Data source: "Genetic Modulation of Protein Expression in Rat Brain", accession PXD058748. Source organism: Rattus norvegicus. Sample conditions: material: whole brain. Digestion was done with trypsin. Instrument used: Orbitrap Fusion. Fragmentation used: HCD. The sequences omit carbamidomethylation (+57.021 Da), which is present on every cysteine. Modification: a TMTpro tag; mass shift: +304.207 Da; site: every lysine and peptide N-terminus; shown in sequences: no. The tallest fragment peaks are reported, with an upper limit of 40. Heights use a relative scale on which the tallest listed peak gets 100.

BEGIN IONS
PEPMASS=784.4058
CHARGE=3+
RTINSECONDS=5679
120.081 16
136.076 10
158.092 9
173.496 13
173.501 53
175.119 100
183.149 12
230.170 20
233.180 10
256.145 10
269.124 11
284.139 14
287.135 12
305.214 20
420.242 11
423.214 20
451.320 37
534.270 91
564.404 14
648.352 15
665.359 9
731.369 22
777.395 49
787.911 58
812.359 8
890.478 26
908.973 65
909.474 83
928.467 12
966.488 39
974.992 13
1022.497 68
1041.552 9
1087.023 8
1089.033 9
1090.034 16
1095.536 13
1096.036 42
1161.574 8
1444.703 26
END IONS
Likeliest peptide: DDLELPWRPLYDMVER
Confidence in the match: 0.99
PTMs: only the fixed ones; Intensity explained: 71%; Protein's organism: Rattus norvegicus
Identified fragments:
y1	175.12
y4	534.27
b12^2	909.47
y8	1022.50
y14^2	908.97
y12^2	787.91
b4	777.40
y15^2	966.49
b5	890.48
y11-NH3	1444.70
y11^2	731.37
cleaved tag	305.21
b3	648.35
PW internal	284.14
b13^2	974.99
y2-NH3	287.14
b1	420.24
Imm-Y	136.08
PW-CO internal	256.15
y1-NH3	158.09
b8^2	665.36
y6	812.36
y9-NH3	1161.57